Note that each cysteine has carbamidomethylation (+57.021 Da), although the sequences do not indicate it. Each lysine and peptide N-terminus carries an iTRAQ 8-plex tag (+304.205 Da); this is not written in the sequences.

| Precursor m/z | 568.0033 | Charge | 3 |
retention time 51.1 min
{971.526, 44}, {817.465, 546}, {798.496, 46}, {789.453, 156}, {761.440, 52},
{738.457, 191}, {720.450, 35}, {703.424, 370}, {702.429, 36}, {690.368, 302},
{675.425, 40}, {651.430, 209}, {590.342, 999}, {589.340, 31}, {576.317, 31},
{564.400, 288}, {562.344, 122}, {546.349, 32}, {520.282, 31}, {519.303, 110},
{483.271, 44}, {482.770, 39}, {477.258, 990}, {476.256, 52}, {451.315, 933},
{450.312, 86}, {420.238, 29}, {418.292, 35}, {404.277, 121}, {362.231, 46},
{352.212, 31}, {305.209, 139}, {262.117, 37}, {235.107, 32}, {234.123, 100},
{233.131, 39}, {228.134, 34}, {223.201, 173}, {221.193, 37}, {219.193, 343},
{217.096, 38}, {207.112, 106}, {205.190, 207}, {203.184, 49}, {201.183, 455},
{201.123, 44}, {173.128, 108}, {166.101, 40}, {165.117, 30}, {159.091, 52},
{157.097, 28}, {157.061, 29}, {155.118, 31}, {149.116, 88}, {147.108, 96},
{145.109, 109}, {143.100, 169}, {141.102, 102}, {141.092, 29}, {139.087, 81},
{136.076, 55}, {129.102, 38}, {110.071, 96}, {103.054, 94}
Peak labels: {"internal SL-CO": 173.128, "internal SL": 201.123, "internal FS-CO": 207.112, "internal FS-H2O": 217.096, "internal LN": 228.134, "internal NF-CO": 234.123, "internal FS": 235.107, "internal NF": 262.117, "tag ion": 305.209, "b1+": 362.231, "y1+": 451.315, "b2+": 477.258, "a3+": 562.344, "y2+": 564.400, "b3+": 590.342, "y3+": 651.430, "a4+": 675.425, "b4+": 703.424, "y4-H2O+": 720.450, "y4+": 738.457, "b5+": 817.465}
Peptide candidates:
1) GDLLNFSSLK (99%)
Formula: C63[13C]14H128N18[15N]2O22 | Error: -2.4 ppm | Intensity explained: 59% | Backbone bonds with an ion: 9 of 9 | From protein: Glutathione peroxidase (B5AAW7) | Residues: 18-27 | Protein's organism: Ctenopharyngodon idella | Stretches of unproven order: none

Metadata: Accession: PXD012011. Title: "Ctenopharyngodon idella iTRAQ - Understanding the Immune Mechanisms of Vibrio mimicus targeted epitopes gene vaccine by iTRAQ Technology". Source organism: Ctenopharyngodon idella. Cleavage enzyme: trypsin. Which instrument? Q Exactive.